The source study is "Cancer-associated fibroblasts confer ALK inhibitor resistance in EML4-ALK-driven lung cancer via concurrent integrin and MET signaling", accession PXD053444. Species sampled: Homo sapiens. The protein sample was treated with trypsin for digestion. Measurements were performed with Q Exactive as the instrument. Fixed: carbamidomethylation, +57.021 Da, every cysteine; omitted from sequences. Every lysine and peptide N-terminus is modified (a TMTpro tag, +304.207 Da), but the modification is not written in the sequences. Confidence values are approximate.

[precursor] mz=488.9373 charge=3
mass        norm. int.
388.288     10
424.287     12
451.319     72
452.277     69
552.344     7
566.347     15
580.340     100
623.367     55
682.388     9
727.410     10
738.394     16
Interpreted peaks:
451.319,y1
566.347,y2
623.367,y3
738.394,y4
580.340,b2
727.410,b3
424.287,a1
552.344,a2
Rank 1: FQFDGDK
ID confidence: almost certain
Error: -0.3 ppm; Cleavages seen: 5 of 6; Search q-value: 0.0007; Protein: 6-phosphogluconate dehydrogenase, decarboxylating (PGD, P52209); Position in protein: 310-316; Species: Homo sapiens; Neutral mass: 1463.790 Da; Residues whose order the peaks leave open: F1-Q2